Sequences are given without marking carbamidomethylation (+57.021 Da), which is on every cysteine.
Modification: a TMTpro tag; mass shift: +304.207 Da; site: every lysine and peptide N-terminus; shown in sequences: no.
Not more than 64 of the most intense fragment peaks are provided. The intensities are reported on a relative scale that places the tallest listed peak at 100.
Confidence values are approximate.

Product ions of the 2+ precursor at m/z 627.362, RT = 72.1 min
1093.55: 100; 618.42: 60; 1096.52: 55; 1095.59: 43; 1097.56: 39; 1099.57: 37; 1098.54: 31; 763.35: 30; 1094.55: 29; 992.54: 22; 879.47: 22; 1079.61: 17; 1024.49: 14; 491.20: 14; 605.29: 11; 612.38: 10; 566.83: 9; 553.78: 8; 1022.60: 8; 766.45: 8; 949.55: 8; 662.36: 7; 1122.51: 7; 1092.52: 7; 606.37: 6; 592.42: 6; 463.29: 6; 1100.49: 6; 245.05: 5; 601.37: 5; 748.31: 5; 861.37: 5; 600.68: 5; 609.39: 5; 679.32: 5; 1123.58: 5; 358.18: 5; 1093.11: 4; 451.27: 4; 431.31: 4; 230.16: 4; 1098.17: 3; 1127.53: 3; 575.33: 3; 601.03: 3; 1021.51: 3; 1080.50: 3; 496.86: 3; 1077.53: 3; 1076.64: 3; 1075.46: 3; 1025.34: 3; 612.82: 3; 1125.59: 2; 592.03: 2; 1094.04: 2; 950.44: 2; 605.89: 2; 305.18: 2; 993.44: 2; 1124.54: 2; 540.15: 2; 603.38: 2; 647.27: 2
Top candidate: WTSSILSR
Reliability: confident, 99%
Close rivals: -
Modifications: only the fixed ones
Calculated mass: 1252.7100 Da
Matched intensity: 30%
Bonds covered: 7 of 7
Neutral mass: 1252.709 Da
Stretches of unproven order: none
Identified fragments: 618.42 (prec-H2O^2); 763.35 (y(7)); 992.54 (b(6)); 879.47 (b(5)); 1079.61 (b(7)); 491.20 (b(1)); 766.45 (b(4)); 662.36 (y(6)); 592.42 (b(2)); 463.29 (a(1)); 748.31 (b(4)-H2O); 861.37 (b(5)-H2O); 679.32 (b(3)); 358.18 (y(3)-NH3); 575.33 (y(5)); 1080.50 (b(7)+i); 993.44 (b(6)+i)

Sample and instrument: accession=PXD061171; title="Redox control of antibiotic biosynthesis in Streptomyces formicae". The origin of the sample is Streptomyces formicae. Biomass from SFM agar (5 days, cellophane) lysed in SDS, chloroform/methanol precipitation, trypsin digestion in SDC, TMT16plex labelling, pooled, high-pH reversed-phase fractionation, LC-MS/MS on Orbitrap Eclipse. Digestion enzyme: trypsin. The instrument in this experiment was Orbitrap Eclipse; ions were fragmented by CID. Fragment masses are of low resolution, good to about 0.5 m/z.